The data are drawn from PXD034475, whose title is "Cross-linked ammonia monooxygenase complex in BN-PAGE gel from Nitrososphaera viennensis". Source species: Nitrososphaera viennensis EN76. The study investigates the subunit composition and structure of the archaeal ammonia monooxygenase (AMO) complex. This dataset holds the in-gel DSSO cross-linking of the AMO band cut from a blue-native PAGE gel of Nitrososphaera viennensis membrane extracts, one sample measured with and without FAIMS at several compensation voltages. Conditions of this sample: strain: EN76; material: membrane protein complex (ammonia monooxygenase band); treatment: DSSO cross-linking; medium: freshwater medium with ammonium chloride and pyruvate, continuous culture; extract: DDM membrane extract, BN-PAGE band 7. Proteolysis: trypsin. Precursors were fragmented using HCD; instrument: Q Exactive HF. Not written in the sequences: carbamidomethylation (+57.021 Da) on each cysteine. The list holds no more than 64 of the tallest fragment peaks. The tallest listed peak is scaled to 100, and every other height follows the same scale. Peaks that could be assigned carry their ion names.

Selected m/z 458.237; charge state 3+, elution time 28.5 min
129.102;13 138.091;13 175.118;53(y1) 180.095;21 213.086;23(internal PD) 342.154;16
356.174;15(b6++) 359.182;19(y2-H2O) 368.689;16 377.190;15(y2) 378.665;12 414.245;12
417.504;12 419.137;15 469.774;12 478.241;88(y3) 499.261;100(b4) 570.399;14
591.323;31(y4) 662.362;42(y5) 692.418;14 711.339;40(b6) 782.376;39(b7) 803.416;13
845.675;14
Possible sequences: {"IRDNPDAITW(+15.99)R": "strong"}
Mods: oxidation on W10
Calculated mass: 1371.6895 Da
Intensity explained: 70%
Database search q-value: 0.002
Protein: Late embryogenesis abundant protein LEA-2 subgroup domain-containing protein (NVIE_013120, A0A060HQV1)
Taxon: Nitrososphaera viennensis